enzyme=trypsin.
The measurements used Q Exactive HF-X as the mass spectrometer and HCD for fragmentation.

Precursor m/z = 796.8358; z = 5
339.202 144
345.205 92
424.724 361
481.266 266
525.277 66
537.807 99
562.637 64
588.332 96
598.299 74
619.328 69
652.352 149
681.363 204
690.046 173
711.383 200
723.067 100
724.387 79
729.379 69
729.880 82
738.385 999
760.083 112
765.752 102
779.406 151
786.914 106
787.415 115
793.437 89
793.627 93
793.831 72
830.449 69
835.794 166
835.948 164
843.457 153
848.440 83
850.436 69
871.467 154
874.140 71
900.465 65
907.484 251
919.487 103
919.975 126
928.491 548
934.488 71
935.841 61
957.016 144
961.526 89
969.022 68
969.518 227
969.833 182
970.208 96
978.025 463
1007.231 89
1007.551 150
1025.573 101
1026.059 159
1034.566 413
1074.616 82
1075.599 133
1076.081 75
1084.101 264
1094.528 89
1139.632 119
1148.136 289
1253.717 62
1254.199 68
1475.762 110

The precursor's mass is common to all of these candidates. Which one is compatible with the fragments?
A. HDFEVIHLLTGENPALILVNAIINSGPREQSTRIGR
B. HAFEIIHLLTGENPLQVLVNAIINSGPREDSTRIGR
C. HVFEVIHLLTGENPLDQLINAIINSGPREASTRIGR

The peptide is HAFEIIHLLTGENPLQVLVNAIINSGPREDSTRIGR (B).

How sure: 99%
Assigned peaks:
- 339.202: internal-PLQ
- 345.205: y(6) 2+
- 424.724: b(7) 2+
- 481.266: b(8) 2+
- 537.807: b(9) 2+
- 562.637: b(15) 3+
- 588.332: b(10) 2+
- 598.299: b(5)
- 619.328: y(17) 3+
- 652.352: y(18) 3+
- 681.363: b(12) 2+
- 690.046: y(19) 3+
- 711.383: b(6)
- 723.067: y(20) 3+
- 729.379: b(13)-H2O 2+
- 729.880: b(13)-H2O 2+ M+1
- 738.385: b(13) 2+
- 765.752: y(21) 3+
- 779.406: y(14) 2+
- 786.914: b(14) 2+
- 787.415: b(14) 2+ M+1
- 835.794: y(23) 3+
- 835.948: y(15) 2+
- 843.457: b(15) 2+
- 848.440: b(7)
- 871.467: y(16) 2+
- 907.484: b(16) 2+
- 919.487: y(17)-H2O 2+
- 919.975: y(17)-NH3 2+
- 928.491: y(17) 2+
- 935.841: y(26) 3+
- 957.016: b(17) 2+
- 961.526: b(8)
- 969.022: y(18)-H2O 2+
- 969.518: y(27) 3+
- 978.025: y(18) 2+
- 1026.059: y(19)-NH3 2+
- 1034.566: y(19) 2+
- 1074.616: b(9)
- 1084.101: y(20) 2+
- 1148.136: y(21) 2+
- 1475.762: b(13)